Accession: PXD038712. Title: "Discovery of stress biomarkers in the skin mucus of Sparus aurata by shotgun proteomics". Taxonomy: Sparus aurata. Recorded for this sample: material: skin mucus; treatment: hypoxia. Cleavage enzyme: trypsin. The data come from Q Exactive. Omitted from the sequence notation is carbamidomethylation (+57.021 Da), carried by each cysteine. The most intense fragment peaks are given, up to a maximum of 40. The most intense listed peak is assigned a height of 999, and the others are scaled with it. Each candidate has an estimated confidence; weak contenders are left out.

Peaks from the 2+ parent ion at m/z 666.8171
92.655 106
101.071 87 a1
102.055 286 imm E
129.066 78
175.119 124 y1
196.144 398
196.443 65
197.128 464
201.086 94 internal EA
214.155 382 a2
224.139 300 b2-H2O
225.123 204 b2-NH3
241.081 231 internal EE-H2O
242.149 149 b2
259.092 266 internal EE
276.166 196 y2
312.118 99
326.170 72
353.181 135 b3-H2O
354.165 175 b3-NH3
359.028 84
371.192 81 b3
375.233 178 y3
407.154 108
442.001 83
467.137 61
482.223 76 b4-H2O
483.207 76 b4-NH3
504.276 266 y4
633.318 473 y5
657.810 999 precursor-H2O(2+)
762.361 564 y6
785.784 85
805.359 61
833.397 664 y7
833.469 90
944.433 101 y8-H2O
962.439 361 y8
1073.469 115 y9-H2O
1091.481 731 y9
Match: QLEEAEEEVTR 0.99
Modified residues: none
Formula: C54H89N15O24
Calculated mass: 1331.6205 Da
Precursor mass error: -0.6 ppm
Explained intensity: 80%
Bonds covered: 9 of 10
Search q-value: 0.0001
From protein: Myosin-9 (MYH9, A0A671YDP7)
Organism: Sparus aurata
Measured neutral mass: 1331.620 Da